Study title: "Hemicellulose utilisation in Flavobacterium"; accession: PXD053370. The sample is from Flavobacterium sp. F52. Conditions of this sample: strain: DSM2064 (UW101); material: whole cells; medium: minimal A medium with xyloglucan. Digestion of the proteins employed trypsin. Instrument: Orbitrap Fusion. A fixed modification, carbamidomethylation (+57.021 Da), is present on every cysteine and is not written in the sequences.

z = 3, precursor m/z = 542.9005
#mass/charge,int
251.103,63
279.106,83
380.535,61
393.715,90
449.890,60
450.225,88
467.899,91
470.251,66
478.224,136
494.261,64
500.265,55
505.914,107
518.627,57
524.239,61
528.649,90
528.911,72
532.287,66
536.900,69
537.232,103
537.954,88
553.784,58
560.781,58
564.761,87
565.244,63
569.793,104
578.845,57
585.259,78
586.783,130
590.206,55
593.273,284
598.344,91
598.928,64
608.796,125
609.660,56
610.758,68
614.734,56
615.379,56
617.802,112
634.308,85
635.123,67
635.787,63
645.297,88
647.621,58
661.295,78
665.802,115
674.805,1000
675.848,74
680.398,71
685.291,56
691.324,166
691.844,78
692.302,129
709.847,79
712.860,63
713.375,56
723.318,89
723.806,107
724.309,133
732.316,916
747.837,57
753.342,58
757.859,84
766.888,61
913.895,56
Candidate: YDYGNDWDKWHK
P(correct): 0.99
Modifications: none
Monoisotopic mass: 1625.6899 Da
Intensity explained: 46%
Bond coverage: 8 of 11
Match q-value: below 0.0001
Residues whose order the peaks leave open: N5-D6, W10-K12
Matched peaks: 251.103 = a2; 450.225 = y6++; 470.251 = y3; 536.900 = p-H2O+++; 537.232 = p-NH3+++; 564.761 = y8++; 593.273 = y9++; 598.344 = y4; 665.802 = y10-H2O++; 674.805 = y10++; 713.375 = y5; 723.318 = y11-H2O++; 723.806 = y11-NH3++; 724.309 = y11-NH3++ isotope; 732.316 = y11++